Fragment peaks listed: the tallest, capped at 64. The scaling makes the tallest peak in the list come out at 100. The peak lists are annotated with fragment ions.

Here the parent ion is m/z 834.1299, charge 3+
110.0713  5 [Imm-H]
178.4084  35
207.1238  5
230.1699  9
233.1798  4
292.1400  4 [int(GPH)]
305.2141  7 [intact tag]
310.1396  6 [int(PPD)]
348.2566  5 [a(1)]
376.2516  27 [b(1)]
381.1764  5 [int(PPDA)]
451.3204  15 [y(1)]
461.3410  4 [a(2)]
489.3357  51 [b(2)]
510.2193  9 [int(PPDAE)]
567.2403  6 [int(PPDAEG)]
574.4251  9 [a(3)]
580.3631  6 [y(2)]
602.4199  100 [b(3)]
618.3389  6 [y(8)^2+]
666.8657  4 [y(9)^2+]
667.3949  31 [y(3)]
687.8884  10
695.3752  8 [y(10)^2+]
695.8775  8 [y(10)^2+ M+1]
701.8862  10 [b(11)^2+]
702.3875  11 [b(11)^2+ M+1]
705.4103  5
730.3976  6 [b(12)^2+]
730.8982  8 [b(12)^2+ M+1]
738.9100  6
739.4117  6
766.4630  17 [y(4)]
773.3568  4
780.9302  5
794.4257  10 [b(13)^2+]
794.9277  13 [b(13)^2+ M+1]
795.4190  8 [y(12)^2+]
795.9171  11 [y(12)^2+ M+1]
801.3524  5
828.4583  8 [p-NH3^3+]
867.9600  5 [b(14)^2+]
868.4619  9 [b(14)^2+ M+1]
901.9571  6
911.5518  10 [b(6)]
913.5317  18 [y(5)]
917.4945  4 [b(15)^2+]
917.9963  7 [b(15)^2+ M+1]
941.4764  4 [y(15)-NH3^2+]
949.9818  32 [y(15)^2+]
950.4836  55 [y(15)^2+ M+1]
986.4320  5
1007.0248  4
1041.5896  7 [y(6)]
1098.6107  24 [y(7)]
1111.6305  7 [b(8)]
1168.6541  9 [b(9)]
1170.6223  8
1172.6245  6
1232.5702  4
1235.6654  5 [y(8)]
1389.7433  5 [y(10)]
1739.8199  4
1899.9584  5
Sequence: [TMTpro]-ALLPPDAEGPHGQFVSEK[TMTpro] (prob. 99%)
Molecular formula: C101[13C]14H180N24[15N]4O33; Precursor error: +2.4 ppm; Bond coverage: 14 of 17; Protein match: Carbonyl reductase [NADPH] 1 (CBR1, P16152); Protein positions: 255-272; Organism: Homo sapiens; Cleavage: one end was not made by the enzyme

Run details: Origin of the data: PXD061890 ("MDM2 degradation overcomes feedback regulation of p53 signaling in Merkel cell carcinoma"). Taxon: Homo sapiens. The digesting enzyme was trypsin. MS/MS on Orbitrap Fusion Lumos, fragmentation by HCD.